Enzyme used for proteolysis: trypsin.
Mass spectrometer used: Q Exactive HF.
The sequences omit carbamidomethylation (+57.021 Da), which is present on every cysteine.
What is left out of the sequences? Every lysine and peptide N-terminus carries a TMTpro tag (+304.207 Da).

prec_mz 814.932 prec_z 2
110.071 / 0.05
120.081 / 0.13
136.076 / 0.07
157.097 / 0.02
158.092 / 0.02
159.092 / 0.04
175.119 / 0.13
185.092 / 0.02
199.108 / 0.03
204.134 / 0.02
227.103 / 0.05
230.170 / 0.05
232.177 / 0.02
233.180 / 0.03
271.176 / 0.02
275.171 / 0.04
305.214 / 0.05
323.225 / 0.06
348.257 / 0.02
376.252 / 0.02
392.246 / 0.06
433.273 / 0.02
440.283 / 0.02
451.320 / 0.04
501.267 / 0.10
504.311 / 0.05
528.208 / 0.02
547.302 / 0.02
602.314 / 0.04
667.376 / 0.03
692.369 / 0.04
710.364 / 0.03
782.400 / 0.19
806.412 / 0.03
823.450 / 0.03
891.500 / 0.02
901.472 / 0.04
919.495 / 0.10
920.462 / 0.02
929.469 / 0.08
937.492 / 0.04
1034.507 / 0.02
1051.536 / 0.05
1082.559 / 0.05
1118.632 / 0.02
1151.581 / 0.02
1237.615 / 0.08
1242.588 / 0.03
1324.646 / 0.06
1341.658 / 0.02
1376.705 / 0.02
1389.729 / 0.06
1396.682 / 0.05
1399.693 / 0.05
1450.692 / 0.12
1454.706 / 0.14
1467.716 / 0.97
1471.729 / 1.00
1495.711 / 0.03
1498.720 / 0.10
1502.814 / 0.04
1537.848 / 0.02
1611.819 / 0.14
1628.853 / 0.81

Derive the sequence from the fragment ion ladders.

From precursor m/z 814.932 and charge 2+, the neutral mass comes to 1627.849 Da.

y ladder from the C-terminus, baseline water + proton = 19.018:
y1 175.119: +156.101 = R
y 547.302: +372.183 = a gap (residues unknown)
y 710.364: +163.062 = Y
y 823.450: +113.086 = L/I
y 937.492: +114.042 = N
y 1051.536: +114.044 = N
y 1237.615: +186.079 = W
Taking the last y ion from MH+ leaves 391.24 = S with the terminal +304.21

b ladder, read from the N-terminal end, beginning with a proton (1.007):
b1 392.246: +391.239 = S with the terminal +304.21
b3 692.369: +300.123 = tentatively H + Y, or N + W, order unknown
b4 806.412: +114.043 = N
b5 919.495: +113.083 = L/I
b6 1082.559: +163.064 = Y
b7 1242.588: +160.029 = C(+57.02)
b8 1341.658: +99.070 = V
(MH+ - H2O) less the final b ion: 269.19 = tentatively L/I + R, order unknown

The complement of y 175.119 lies 113.09 from b 1341.658: L/I

The spectrum is assigned to SWNNLYCVLR, calculated mass 1627.847 Da. Note that the steps do not separate L from I.

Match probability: 99%
Labelled peaks: {"y1": 175.119, "y4": 547.302, "y5": 710.364, "y6": 823.450, "y7": 937.492, "y8": 1051.536, "y9": 1237.615, "b1": 392.246, "b3": 692.369, "b4": 806.412, "b5": 919.495, "b6": 1082.559, "b7": 1242.588, "b8": 1341.658, "y1-NH3": 158.092, "y2-NH3": 271.176, "y7-NH3": 920.462, "y8-NH3": 1034.507, "a5": 891.500, "parent": 1628.853, "immonium Y": 136.076, "immonium W": 159.092, "tag ion": 305.214}